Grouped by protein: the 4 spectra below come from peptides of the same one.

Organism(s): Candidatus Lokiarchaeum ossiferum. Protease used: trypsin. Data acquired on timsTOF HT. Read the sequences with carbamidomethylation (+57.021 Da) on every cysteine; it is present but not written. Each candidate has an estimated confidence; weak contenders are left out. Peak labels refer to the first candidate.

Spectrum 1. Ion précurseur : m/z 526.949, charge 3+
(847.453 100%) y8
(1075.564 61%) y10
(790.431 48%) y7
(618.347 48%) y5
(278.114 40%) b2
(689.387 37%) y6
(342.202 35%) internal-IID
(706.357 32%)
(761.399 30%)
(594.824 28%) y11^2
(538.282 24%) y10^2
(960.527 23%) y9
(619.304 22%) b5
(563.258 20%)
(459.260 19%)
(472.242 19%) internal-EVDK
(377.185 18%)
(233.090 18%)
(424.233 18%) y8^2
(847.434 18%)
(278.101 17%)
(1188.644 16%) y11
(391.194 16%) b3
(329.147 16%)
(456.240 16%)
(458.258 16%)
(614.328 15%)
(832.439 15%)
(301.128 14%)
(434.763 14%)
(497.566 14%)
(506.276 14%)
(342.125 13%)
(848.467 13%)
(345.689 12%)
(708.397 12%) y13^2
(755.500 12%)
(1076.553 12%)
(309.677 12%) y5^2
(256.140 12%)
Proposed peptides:
1. YNIIDIGTAEVDKK (confidence 99%)

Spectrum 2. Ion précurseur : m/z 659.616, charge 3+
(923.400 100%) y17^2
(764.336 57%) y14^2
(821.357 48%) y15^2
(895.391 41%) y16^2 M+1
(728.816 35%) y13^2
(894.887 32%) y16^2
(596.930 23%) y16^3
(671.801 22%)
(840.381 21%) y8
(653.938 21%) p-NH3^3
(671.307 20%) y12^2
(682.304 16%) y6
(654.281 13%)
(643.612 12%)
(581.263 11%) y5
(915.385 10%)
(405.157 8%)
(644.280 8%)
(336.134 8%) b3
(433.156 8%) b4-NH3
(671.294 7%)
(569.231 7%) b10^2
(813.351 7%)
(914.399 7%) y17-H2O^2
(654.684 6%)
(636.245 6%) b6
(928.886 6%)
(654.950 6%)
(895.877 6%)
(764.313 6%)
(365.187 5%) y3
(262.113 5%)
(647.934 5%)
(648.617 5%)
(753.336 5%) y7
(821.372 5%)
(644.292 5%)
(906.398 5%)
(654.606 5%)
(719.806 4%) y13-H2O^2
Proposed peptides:
1. MGFNADERSESATSESMK (confidence 99%)

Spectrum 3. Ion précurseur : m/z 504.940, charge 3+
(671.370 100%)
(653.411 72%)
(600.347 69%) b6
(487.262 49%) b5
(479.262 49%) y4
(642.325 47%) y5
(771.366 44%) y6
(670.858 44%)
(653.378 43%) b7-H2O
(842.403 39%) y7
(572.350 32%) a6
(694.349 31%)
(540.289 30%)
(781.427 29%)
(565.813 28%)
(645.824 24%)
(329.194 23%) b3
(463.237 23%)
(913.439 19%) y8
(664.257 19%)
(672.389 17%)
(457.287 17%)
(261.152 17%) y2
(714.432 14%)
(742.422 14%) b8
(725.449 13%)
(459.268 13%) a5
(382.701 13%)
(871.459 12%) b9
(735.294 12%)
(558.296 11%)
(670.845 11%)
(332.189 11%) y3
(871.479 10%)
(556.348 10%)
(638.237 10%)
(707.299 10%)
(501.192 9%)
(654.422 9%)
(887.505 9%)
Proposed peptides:
1. ARTGTIAAEYFANK (confidence 90%)

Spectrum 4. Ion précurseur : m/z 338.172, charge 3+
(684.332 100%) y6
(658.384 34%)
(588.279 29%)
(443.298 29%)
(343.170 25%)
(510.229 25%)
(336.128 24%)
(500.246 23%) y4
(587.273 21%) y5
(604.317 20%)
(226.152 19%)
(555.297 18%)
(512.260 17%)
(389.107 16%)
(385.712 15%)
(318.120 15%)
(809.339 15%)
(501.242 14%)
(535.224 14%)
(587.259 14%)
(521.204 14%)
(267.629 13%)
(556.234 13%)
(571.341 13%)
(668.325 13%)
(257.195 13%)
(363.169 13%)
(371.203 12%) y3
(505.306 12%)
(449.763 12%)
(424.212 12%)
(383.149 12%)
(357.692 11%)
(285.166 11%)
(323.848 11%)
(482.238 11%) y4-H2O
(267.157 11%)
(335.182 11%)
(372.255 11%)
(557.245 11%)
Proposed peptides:
1. ITNPSESHK (confidence 98%)

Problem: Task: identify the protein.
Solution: DUF11 domain-containing protein (NEF87_004105, A0ABY6HWE5).

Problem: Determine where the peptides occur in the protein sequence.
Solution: YNIIDIGTAEVDKK (5-18), MGFNADERSESATSESMK (89-106), ITNPSESHK (185-193), ARTGTIAAEYFANK (343-356).

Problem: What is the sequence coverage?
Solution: The sequence coverage is 55 of 764 residues, equal to 7%.